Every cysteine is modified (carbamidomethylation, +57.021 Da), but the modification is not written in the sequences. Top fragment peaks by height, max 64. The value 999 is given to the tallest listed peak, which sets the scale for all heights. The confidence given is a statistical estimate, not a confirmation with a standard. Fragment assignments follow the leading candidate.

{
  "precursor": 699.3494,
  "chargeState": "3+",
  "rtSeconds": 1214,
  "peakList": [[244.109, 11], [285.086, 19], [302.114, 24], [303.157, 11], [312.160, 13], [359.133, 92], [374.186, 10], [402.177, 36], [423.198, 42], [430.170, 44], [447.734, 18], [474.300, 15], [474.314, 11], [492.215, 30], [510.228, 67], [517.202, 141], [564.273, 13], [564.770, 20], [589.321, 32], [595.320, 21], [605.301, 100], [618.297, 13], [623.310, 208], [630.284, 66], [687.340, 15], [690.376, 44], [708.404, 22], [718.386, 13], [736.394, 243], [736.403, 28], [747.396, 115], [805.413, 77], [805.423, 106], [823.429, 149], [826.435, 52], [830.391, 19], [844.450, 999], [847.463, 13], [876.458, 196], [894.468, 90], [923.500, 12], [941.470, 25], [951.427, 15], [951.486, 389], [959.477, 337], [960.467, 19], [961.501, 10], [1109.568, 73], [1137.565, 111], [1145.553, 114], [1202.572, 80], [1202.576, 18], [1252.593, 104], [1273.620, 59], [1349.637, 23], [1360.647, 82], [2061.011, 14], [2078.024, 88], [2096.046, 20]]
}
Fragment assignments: [(244.11, "int(GW)"), (302.11, "int(WD)"), (303.16, "b6-H2O++"), (312.16, "b6++"), (359.13, "int(GWD)"), (402.18, "int(SAGW)"), (423.20, "b4"), (430.17, "int(AGWD)"), (447.73, "b9++"), (474.30, "y4"), (492.22, "b5-H2O"), (510.23, "b5"), (564.27, "y10-H2O++"), (564.77, "y10-NH3++"), (595.32, "a6"), (605.30, "b6-H2O"), (623.31, "b6"), (690.38, "y6"), (708.40, "a7"), (718.39, "b7-H2O"), (736.40, "b7"), (747.40, "y7"), (805.42, "b8-H2O"), (823.43, "b8"), (826.44, "y8-H2O"), (844.45, "y8"), (876.46, "b9-H2O"), (894.47, "b9"), (941.47, "y9-H2O"), (951.49, "b10"), (959.48, "y9"), (1109.57, "a11"), (1137.57, "b11"), (1145.55, "y10"), (1202.58, "y11"), (1252.59, "b12"), (1273.62, "y12"), (1349.64, "b13"), (1360.65, "y13"), (2096.05, "precursor")]
Likeliest peptide: HDAVSIISAGWDPGTDSVIR
Certainty: 99%
Modified residues: none; Chemical formula: C91H142N26O31; Precursor error: -3.4 ppm; Cleavages seen: 12 of 19; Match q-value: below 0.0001; Measured neutral mass: 2095.026 Da; Stretches of unproven order: H1-V4, T15-D16, S17-R20

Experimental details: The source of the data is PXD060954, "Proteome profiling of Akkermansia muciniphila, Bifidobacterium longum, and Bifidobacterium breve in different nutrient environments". Sample species: Akkermansia muciniphila ATCC BAA-835. Recorded for this sample: strain: ATCC BAA-835; treatment: monoculture; medium: BHI base medium; material: cell pellet; time: 24 h. Peptides were generated by digestion with trypsin. Note that the instrument was timsTOF Pro.